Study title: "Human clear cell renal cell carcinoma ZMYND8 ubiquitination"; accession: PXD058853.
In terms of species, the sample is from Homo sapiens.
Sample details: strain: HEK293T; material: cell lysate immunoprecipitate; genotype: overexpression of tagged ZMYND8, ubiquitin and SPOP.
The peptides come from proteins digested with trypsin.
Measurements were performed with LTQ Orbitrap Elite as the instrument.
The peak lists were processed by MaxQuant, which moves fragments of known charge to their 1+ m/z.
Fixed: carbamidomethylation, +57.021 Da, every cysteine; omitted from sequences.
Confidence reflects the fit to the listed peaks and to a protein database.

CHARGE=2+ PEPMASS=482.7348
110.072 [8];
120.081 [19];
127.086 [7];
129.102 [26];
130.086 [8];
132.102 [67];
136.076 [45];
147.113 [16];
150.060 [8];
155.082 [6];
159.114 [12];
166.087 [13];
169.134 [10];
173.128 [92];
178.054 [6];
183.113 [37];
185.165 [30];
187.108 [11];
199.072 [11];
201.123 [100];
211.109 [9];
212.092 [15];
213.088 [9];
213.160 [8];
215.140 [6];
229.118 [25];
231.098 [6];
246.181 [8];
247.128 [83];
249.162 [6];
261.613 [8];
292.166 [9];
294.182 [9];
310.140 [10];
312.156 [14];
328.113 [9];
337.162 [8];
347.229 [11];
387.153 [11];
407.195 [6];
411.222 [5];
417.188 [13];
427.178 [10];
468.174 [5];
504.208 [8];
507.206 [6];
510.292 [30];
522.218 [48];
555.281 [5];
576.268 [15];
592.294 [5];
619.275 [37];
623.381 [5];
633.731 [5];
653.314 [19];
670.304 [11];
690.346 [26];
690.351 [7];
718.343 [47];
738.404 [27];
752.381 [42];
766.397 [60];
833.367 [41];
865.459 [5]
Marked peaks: 247.13 is y2; 132.10 is y1; 522.22 is b4; 718.34 is b6; 136.08 is Imm-Y; 833.37 is b7; 619.28 is b5; 690.35 is a6; 229.12 is y2-H2O; 312.16 is internal-DPV; 417.19 is b7++; 310.14 is b5++; 328.11 is internal-DDP; 292.17 is b2; 261.61 is b4++; 504.21 is b4-H2O; 407.20 is b3
Sequence: YKDDPVDL
Certainty: 98%
Next best: none
Precursor error: +0.1 ppm; Matched intensity: 39%; Backbone bonds with an ion: 6 of 7; Protein: Thyroid hormone receptor-associated protein 3 (THRAP3, Q9Y2W1); Protein positions: 710-717; Protein's organism: Homo sapiens; Neutral mass: 963.455 Da; Termini: one end was not made by the enzyme